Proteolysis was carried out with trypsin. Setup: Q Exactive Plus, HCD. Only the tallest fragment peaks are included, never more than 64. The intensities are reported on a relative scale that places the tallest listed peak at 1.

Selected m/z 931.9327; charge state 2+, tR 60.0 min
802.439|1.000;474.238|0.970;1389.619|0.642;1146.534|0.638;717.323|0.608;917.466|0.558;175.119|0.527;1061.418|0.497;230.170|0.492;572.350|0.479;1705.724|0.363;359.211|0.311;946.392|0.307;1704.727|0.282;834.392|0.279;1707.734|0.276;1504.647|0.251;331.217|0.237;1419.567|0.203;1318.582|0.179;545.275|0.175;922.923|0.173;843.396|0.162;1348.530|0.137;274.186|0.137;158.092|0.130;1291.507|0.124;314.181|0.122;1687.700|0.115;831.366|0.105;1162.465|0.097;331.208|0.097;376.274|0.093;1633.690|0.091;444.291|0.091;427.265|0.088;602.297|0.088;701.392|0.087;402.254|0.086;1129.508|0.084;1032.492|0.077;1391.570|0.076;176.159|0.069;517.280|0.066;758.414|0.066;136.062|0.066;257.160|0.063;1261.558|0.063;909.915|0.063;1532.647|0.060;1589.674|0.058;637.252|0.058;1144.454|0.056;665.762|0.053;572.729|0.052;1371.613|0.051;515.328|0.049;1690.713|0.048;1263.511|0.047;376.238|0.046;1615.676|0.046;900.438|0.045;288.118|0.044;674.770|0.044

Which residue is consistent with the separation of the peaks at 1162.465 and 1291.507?
Difference 129.042, in line with glutamate (E) (residue mass 129.043).

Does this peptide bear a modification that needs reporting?
Yes. Modification entry: a TMT 6/10/11-plex tag on the N-terminus.

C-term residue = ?
It is arginine (R).

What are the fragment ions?
y1-17 = 158.092, y1 = 175.119, intact tag = 230.170, y2-17 = 257.160, y2 = 274.186, internal TEG = 288.118, y3-17 = 314.181, y3 = 331.208, a1 = 331.217, b1 = 359.211, y4-17 = 427.265, y4 = 444.291, b2 = 474.238, y5 = 515.328, a3 = 517.280, b3 = 545.275, y6 = 572.350, b4 = 602.297, y7 = 701.392, b5 = 717.323, y8 = 802.439, b6 = 831.366, y9-17 = 900.438, y9 = 917.466, p-18^2+ = 922.923, b7 = 946.392, y10 = 1032.492, b8 = 1061.418, y11-17 = 1129.508, b9-18 = 1144.454, y11 = 1146.534, b9 = 1162.465, y12 = 1261.558, a10 = 1263.511, b10 = 1291.507, y13 = 1318.582, b11 = 1348.530, y14-18 = 1371.613, y14 = 1389.619, a12 = 1391.570, b12 = 1419.567, y15 = 1504.647, b13 = 1532.647, b14 = 1589.674

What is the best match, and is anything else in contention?
#1 (+229.16)-EDAGDNDDTEGAIGVR | high

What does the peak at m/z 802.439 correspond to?
The peak at m/z 802.439 comes from y8, that is, the last 8 residues (TEGAIGVR), charge 1+.

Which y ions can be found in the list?
y1, y2, y3, y4, y5, y6, y7, y8, y9, y10, y11, y12, y13, y14 and y15.